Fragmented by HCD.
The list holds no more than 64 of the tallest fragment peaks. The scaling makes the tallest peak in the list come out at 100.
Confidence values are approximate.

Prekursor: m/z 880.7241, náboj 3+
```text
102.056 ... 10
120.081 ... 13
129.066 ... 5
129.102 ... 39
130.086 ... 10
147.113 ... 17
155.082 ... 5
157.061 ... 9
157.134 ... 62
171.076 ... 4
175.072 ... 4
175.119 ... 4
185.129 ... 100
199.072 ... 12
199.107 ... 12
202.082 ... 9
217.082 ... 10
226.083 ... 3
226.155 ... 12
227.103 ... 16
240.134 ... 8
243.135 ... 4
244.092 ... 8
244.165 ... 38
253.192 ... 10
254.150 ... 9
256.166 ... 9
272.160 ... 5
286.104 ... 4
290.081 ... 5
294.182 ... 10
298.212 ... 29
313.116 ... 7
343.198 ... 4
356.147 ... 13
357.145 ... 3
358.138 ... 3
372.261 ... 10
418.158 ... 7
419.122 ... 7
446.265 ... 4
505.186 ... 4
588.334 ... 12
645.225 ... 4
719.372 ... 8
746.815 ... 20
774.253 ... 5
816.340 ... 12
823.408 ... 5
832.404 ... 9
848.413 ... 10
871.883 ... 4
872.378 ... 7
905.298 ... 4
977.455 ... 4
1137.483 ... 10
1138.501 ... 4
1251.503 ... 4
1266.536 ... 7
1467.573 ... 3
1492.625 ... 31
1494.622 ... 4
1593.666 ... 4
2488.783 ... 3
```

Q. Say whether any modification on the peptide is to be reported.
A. Yes, this peptide has carbamidomethylation on C16.

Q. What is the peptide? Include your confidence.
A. {"LALASSENSSSTPEEC[+57.0215]EEMSEKPK": "firm, 99%"}

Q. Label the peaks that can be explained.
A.
mz,ion
185.13,b2
157.13,a2
129.10,y1-H2O
244.17,y2
1492.63,y12
298.21,b3
746.82,y12^2
147.11,y1
227.10,internal-PE
356.15,internal-PEE
226.16,y2-H2O
199.11,internal-TP
588.33,y5
199.07,internal-SE-H2O
1137.48,y9
372.26,y3
217.08,internal-SE
102.06,E immonium
130.09,y1-NH3
848.41,y7
202.08,internal-NS
256.17,internal-ALA
157.06,internal-SS-H2O
254.15,internal-LAS-H2O
244.09,internal-EN
719.37,y6
419.12,internal-EEC[+57.0215]
418.16,internal-SSEN
1266.54,y10
272.16,internal-LAS
774.25,internal-PEEC[+57.0215]EE
290.08,internal-EC[+57.0215]
977.46,y8
343.20,internal-ALAS
1593.67,y13
175.07,internal-SS
226.08,internal-EN-H2O

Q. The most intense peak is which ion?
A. Peak m/z 185.129 -> b2: the first 2 residues (LA), charge 1+.

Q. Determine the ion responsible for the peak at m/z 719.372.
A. The signal at m/z 719.372 corresponds to y6, namely the last 6 residues (MSEKPK), charge 1+.